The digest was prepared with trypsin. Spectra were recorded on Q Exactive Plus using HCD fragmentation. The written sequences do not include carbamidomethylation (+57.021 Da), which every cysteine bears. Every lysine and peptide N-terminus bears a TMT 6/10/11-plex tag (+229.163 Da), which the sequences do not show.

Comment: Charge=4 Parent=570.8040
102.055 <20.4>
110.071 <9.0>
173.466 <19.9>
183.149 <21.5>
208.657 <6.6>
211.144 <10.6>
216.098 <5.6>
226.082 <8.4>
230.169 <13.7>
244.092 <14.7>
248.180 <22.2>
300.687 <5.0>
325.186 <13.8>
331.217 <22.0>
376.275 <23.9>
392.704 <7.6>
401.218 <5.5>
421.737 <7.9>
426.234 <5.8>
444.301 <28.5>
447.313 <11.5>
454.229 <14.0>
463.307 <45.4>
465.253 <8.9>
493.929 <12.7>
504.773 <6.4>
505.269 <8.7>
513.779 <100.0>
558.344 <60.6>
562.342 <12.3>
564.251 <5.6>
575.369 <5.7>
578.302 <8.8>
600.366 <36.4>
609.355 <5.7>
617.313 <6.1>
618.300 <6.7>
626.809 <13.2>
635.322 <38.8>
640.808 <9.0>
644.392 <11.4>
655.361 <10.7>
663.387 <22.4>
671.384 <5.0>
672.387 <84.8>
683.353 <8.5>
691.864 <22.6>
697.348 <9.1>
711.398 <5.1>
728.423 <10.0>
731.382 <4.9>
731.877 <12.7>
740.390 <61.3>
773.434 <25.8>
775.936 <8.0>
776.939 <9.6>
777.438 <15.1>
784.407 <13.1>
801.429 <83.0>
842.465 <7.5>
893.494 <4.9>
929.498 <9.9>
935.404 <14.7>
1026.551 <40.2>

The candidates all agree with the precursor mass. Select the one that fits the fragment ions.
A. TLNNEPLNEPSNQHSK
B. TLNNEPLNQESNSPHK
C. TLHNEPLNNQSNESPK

Candidate A: TLNNEPLNEPSNQHSK.

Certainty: 99%
Peak annotations: {"102.055": "imm(E)", "110.071": "imm(H)", "183.149": "int PL-CO", "211.144": "int PL", "216.098": "int NE-CO", "226.082": "int NE-H2O", "230.169": "intact tag", "244.092": "int NE", "300.687": "y3(2+)", "325.186": "int PLN", "331.217": "b1", "376.275": "y1", "421.737": "y5(2+)", "444.301": "b2", "454.229": "int NEPL", "463.307": "y2", "465.253": "y6(2+)", "493.929": "y11(3+)", "504.773": "y7-H2O(2+)", "505.269": "y7-NH3(2+)", "513.779": "y7(2+)", "558.344": "b3", "564.251": "int PSNQH", "578.302": "y8(2+)", "600.366": "y3", "626.809": "y9-NH3(2+)", "635.322": "y9(2+)", "644.392": "a4", "655.361": "b4-NH3", "672.387": "b4", "683.353": "y10-NH3(2+)", "691.864": "y10(2+)", "711.398": "y4-NH3", "728.423": "y4", "731.382": "y11-H2O(2+)", "731.877": "y11-NH3(2+)", "740.390": "y11(2+)", "773.434": "a5", "784.407": "b5-NH3", "801.429": "b5", "842.465": "y5", "929.498": "y6", "1026.551": "y7"}